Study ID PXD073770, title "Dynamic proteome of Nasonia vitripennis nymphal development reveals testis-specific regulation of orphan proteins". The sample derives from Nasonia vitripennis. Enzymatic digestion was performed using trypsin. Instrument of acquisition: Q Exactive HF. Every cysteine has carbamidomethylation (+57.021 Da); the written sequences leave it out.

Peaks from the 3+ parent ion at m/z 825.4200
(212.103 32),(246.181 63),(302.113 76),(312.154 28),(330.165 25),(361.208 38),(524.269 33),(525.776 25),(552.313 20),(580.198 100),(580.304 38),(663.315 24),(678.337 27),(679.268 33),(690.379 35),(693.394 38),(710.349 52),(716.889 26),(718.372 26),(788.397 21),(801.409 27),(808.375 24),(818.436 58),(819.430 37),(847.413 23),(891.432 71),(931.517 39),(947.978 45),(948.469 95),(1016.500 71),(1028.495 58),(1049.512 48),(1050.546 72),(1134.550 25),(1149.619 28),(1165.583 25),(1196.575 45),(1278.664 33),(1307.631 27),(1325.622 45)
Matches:
* ISEIHLGTQAVEFTTEKNEAEK (0.99)
Mods: none | Formula: C107H172N28O39 | Theoretical neutral mass: 2473.2336 Da | Mass error: +1.8 ppm | Intensity explained: 48% | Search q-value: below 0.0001 | Precursor neutral mass: 2473.238 Da
Assignments:
948.469  y8
1050.546  b10
1016.500  y18++
891.432  y16++
1049.512  y9
1325.622  y11
947.978  y17++
1196.575  y10
580.304  b5
693.394  b6
1278.664  b12
312.154  b3-H2O
1149.619  b11
718.372  y6
330.165  b3
525.776  b10++
663.315  y11++
847.413  y7
552.313  a5